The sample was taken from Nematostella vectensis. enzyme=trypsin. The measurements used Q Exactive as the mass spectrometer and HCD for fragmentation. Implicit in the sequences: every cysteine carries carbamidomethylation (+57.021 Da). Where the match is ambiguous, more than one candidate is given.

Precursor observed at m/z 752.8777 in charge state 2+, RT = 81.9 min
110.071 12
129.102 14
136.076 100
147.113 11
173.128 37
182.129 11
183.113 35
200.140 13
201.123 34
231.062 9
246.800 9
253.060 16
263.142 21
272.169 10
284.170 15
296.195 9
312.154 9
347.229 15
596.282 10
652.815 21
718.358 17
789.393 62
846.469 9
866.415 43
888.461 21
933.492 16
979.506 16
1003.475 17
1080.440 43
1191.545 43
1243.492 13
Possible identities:
1) ISIGMDVAASEFHK	confident, 99%
PTMs: none; Theoretical neutral mass: 1503.7392 Da; Mass error: +1.1 ppm; Backbone bonds with an ion: 8 of 13; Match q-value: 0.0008; Organism: Nematostella vectensis; Residues whose order the peaks leave open: I1-S2, G4-M5, A9-F12
Assigned peaks: 110.071 [imm(H)], 129.102 [y1-H2O], 147.113 [y1], 173.128 [a2], 183.113 [b2-H2O], 201.123 [b2], 284.170 [y2], 296.195 [b3-H2O], 596.282 [y11^2], 652.815 [y12^2], 718.358 [y6], 789.393 [y7], 888.461 [y8], 1003.475 [y9], 1191.545 [y11]